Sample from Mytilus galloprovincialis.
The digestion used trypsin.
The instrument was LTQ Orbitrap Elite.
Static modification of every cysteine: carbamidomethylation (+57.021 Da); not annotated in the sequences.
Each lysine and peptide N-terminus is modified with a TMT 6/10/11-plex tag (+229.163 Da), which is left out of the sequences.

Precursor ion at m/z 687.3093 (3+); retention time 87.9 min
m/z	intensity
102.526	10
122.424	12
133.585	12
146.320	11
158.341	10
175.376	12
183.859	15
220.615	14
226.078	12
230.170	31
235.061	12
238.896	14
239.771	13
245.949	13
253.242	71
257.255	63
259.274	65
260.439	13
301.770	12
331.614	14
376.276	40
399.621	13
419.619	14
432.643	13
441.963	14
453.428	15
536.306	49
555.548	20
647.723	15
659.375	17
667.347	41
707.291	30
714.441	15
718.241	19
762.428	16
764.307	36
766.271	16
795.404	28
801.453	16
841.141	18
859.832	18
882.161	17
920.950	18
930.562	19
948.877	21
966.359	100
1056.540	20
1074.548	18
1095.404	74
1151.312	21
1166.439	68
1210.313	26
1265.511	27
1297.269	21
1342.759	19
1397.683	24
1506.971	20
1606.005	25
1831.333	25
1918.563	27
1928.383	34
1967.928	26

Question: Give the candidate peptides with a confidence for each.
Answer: DCSDGSDEAVQMCK - high

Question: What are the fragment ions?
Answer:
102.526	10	?
122.424	12	?
133.585	12	?
146.320	11	?
158.341	10	?
175.376	12	?
183.859	15	?
220.615	14	?
226.078	12	?
230.170	31	tag ion
235.061	12	?
238.896	14	?
239.771	13	?
245.949	13	?
253.242	71	?
257.255	63	?
259.274	65	?
260.439	13	?
301.770	12	?
331.614	14	?
376.276	40	y1
399.621	13	?
419.619	14	?
432.643	13	?
441.963	14	?
453.428	15	?
536.306	49	y2
555.548	20	?
647.723	15	?
659.375	17	?
667.347	41	y3
707.291	30	b4
714.441	15	?
718.241	19	?
762.428	16	?
764.307	36	b5
766.271	16	?
795.404	28	y4
801.453	16	?
841.141	18	?
859.832	18	?
882.161	17	?
920.950	18	?
930.562	19	?
948.877	21	?
966.359	100	b7
1056.540	20	?
1074.548	18	?
1095.404	74	b8
1151.312	21	?
1166.439	68	b9
1210.313	26	?
1265.511	27	b10
1297.269	21	?
1342.759	19	?
1397.683	24	?
1506.971	20	?
1606.005	25	?
1831.333	25	?
1918.563	27	?
1928.383	34	?
1967.928	26	?